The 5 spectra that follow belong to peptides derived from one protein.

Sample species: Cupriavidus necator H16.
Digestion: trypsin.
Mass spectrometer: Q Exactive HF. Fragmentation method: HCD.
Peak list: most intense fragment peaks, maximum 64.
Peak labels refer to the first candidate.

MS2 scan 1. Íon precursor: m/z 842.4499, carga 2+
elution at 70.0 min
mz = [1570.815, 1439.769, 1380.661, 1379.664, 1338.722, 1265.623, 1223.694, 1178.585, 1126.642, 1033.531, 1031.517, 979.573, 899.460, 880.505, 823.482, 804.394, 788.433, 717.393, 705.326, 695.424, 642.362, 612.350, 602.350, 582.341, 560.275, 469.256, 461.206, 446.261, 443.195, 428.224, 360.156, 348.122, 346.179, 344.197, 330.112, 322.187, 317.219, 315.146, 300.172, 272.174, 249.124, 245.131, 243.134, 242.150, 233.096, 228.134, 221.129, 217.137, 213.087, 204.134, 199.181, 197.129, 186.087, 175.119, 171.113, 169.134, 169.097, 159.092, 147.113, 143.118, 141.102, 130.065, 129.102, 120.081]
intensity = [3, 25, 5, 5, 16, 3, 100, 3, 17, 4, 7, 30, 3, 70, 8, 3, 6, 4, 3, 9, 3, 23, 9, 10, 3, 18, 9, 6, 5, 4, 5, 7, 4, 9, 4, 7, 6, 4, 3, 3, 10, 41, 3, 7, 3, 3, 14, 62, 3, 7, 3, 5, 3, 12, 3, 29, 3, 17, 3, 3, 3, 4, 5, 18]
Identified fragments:
120.081  Imm-F
175.119  y1
186.087  internal-GQ
213.087  internal-DP
217.137  a2
233.096  internal-MT
242.150  internal-QL
245.131  b2
322.187  y2
330.112  internal-MTD-H2O
344.197  internal-PFV
346.179  b3
348.122  internal-MTD
360.156  internal-DPF
443.195  b4-H2O
461.206  b4
469.256  y3
582.341  y4
612.350  y10^2
642.362  internal-PFVGQL
695.424  y5
705.326  b6
804.394  b7
823.482  y6
880.505  y7
979.573  y8
1126.642  y9
1223.694  y10
1338.722  y11
1439.769  y12
1570.815  y13
Proposed peptide: IMTDPFVGQLIFFR (confidence 0.99)

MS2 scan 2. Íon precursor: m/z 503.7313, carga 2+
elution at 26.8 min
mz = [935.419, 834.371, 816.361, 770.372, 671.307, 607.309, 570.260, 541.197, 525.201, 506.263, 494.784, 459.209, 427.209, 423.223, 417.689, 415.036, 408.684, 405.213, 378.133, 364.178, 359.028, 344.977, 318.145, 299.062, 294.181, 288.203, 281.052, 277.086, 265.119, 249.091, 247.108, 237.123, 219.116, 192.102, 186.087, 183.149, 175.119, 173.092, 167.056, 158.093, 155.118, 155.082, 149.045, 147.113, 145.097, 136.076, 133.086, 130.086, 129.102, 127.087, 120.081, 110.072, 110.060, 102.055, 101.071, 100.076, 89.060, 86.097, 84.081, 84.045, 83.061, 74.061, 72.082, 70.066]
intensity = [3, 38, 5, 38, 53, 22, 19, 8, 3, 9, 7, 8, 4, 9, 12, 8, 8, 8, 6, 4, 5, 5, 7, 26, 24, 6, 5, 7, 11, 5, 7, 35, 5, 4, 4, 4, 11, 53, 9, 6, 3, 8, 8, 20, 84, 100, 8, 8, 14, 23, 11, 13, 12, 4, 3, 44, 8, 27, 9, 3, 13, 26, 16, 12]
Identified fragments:
74.061  Imm-T
84.045  Imm-E-H2O
84.081  Imm-K-NH3
102.055  Imm-E
120.081  Imm-F
129.102  y1-H2O
130.086  y1-NH3
136.076  Imm-Y
145.097  a2
147.113  y1
155.082  b2-H2O
173.092  b2
237.123  internal-TY-CO
247.108  internal-TY-H2O
249.091  internal-TM[Oxidation]
265.119  internal-TY
277.086  internal-M[Oxidation]E
294.181  y2
318.145  b3-H2O
378.133  internal-TM[Oxidation]E
405.213  y3-H2O
408.684  y6-H2O^2
417.689  y6^2
423.223  y3
459.209  y7-H2O^2
506.263  y4-CH4SO
525.201  internal-TM[Oxidation]EF
541.197  internal-YTM[Oxidation]E
570.260  y4
607.309  y5-CH4SO
671.307  y5
770.372  y6-CH4SO
816.361  y6-H2O
834.371  y6
935.419  y7
Proposed peptide: ATYTM[Oxidation]EFK (confidence 0.99)

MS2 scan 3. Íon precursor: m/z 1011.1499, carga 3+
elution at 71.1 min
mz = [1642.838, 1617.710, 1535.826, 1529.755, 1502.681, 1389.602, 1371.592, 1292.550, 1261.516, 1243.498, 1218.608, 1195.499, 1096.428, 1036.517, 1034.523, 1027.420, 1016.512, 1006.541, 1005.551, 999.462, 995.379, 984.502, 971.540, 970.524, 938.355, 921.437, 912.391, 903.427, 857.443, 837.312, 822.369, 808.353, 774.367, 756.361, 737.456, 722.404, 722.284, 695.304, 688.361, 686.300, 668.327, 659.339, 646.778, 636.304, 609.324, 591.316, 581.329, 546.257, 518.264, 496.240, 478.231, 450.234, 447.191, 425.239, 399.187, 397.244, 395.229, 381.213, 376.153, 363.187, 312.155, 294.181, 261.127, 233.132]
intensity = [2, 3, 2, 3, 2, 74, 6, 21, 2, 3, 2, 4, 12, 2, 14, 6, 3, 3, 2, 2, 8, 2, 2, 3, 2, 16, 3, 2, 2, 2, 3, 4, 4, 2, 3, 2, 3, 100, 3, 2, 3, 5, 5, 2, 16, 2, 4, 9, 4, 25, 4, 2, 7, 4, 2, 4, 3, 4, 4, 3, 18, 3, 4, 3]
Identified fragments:
233.132  a2
261.127  b2
294.181  internal-PPV
312.155  b3-CH4SO
363.187  y3
376.153  b3
381.213  internal-PSPV
395.229  internal-LPSP
399.187  internal-SPVD
425.239  internal-PVDI
447.191  b4
496.240  internal-PSPVD
518.264  a5
546.257  b5
609.324  internal-PSPVDI
646.778  y12^2
659.339  b6
686.300  y13-H2O^2
695.304  y13^2
722.284  y6
756.361  b7-H2O
774.367  b7
837.312  y7
857.443  b8-CH4SO
903.427  b8-H2O
921.437  b8
938.355  y8
970.524  b9-CH4SO
995.379  y9
999.462  y19^2
1016.512  b9-H2O
1034.523  b9
1096.428  y10
1195.499  y11
1218.608  b11
1292.550  y12
1371.592  y13-H2O
1389.602  y13
1502.681  y14
1529.755  b14
1617.710  y15
1642.838  b15
Proposed peptide: M[Oxidation]LDAVIDFLPSPVDIPPVTGTDEDDSEK (confidence 0.99)

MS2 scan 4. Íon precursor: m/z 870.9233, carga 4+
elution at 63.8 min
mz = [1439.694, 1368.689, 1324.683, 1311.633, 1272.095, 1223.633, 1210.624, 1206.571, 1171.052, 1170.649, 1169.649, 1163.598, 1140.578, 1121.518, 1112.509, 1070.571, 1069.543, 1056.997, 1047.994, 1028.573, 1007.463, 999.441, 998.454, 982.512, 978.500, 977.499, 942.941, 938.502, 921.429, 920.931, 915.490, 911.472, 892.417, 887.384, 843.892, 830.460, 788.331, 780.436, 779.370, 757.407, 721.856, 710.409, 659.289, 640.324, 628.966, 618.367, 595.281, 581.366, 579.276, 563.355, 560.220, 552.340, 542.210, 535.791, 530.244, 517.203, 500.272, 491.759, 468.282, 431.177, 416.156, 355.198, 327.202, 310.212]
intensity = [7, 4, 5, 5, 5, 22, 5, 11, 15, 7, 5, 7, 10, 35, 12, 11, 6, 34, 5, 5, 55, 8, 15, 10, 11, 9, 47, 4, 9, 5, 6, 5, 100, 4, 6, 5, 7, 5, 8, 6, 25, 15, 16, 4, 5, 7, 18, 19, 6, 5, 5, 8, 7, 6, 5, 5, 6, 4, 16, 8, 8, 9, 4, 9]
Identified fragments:
310.212  internal-PVL
327.202  a4
355.198  b4
431.177  internal-PMMA
468.282  b5
530.244  internal-PMMAV
552.340  internal-PVLLE
563.355  b6-H2O
581.366  b6
595.281  y16^3
618.367  y5
628.966  y17^3
640.324  y12^2
659.289  internal-PMMAVE
710.409  b7
721.856  y13^2
779.370  y14^2
843.892  y15^2
892.417  y16^2
938.502  b9
942.941  y17^2
998.454  y18-H2O^2
1007.463  y18^2
1047.994  y19-H2O^2
1056.997  y19^2
1069.543  b10
1112.509  y20-H2O^2
1121.518  y20^2
1140.578  b11
1171.052  y21^2
1206.571  y22^2
1272.095  y23^2
1368.689  b13
Proposed peptide: ASPVLLEPMMAVEVETPEDYTGTVMGDLSSRR (confidence 0.99)
Probable second peptide in the scan: NDWTPFLLTGDEFGK (2+), giving b3 416.156, b4 517.203, y11 1223.633, y12 1324.683

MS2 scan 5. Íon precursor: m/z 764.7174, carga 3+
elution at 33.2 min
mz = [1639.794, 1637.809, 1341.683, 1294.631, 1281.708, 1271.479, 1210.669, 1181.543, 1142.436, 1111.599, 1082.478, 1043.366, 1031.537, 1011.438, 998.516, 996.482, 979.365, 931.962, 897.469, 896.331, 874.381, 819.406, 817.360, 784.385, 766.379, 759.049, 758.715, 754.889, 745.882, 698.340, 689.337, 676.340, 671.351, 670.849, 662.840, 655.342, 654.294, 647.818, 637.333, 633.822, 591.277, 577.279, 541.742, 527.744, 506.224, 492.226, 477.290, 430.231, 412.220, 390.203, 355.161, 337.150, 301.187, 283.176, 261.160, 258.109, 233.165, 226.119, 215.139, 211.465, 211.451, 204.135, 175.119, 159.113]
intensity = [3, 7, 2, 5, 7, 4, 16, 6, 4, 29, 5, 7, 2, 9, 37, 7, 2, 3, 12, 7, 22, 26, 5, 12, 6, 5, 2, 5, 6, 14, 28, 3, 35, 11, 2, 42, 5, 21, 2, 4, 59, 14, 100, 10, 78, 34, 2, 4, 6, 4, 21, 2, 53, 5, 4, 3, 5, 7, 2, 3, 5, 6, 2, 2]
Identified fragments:
204.135  y2
215.139  internal-IT
226.119  internal-PQ
258.109  internal-QE
283.176  y3-H2O
301.187  y3
337.150  internal-EPQ-H2O
355.161  internal-EPQ
412.220  y4-H2O
430.231  y4
506.224  b10^2
541.742  b11^2
591.277  b12^2
637.333  y6-H2O
647.818  b13^2
654.294  b7
655.342  y6
689.337  b14-H2O^2
698.340  b14^2
745.882  b15-H2O^2
754.889  b15^2
758.715  p-H2O^3
759.049  p-NH3^3
766.379  y7-H2O
784.385  y7
817.360  b8
819.406  b16^2
874.381  b9
897.469  y8
931.962  b18^2
996.482  b19^2
998.516  y9
1011.438  b10
1082.478  b11
1111.599  y10
1181.543  b12
1210.669  y11
1281.708  y12
1294.631  b13
1637.809  b16
Proposed peptide: [Gln->pyro-Glu]-QSGGRGQYGHAVITLEPQEPGK (confidence 0.99)

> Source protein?
Elongation factor G (fusA, Q0K611).

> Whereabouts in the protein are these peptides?
MLDAVIDFLPSPVDIPPVTGTDEDDSEK (278-305), IMTDPFVGQLIFFR (324-337), QSGGRGQYGHAVITLEPQEPGK (508-529), ASPVLLEPMMAVEVETPEDYTGTVMGDLSSRR (605-636), ATYTMEFK (676-683).

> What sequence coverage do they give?
15% coverage, from 104 of 702 residues.